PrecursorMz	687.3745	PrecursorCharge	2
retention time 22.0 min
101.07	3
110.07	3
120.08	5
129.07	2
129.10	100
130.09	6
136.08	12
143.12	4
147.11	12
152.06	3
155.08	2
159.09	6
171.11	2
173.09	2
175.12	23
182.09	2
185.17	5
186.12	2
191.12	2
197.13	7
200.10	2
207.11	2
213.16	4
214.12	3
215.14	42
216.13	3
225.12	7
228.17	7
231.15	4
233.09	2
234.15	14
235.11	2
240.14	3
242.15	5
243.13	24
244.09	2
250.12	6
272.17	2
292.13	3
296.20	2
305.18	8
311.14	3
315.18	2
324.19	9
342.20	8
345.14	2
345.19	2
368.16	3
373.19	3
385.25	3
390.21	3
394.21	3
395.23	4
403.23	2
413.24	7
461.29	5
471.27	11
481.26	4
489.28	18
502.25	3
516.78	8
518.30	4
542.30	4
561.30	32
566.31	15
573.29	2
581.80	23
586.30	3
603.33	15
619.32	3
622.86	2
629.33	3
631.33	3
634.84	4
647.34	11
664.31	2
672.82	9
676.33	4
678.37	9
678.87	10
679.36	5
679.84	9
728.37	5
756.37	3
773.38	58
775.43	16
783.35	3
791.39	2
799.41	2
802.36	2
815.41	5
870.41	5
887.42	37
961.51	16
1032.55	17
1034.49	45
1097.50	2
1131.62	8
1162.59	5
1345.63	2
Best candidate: EIVAWKENVASK
Certainty: confident
Modifications: none
Calculated monoisotopic mass: 1372.7351 Da
Mass error: -0.4 ppm
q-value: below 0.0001
Precursor neutral mass: 1372.734 Da
What each peak is: 147.11 -> y1; 234.15 -> y2; 305.18 -> y3; 518.30 -> y5; 647.34 -> y6; 775.43 -> y7; 961.51 -> y8; 481.26 -> y8^2; 1032.55 -> y9; 516.78 -> y9^2; 1131.62 -> y10; 566.31 -> y10^2; 622.86 -> y11^2; 243.13 -> b2; 342.20 -> b3; 413.24 -> b4; 129.10 -> y1-H2O; 130.09 -> y1-NH3; 216.13 -> y2-H2O; 629.33 -> y6-H2O; 225.12 -> b2-H2O; 324.19 -> b3-H2O; 395.23 -> b4-H2O; 215.14 -> a2; 385.25 -> a4; 678.37 -> precursor-H2O^2; 159.09 -> imm. W; 678.87 -> precursor-H2O^2 13C
Another precursor seems to contribute: GGVKFNPDGTLDR/2 at m/z 688.35, with 175.12 -> y1; 214.12 -> b3; 403.23 -> y3; 489.28 -> b5; 561.30 -> y5; 603.33 -> b6; 676.33 -> y6; 773.38 -> y7; 815.41 -> b8; 887.42 -> y8; 1034.49 -> y9; 1162.59 -> y10

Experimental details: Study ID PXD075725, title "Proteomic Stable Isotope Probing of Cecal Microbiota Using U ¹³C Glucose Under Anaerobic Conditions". Recorded for this sample: organism: mouse cecal microbiota; treatment: 100% U-13C glucose labelling; medium: deoxygenated M9 medium with 0.3 g/L sodium thioglycolate; setting: anaerobic incubation. Enzyme: trypsin. These are HCD spectra acquired on Orbitrap Fusion Lumos.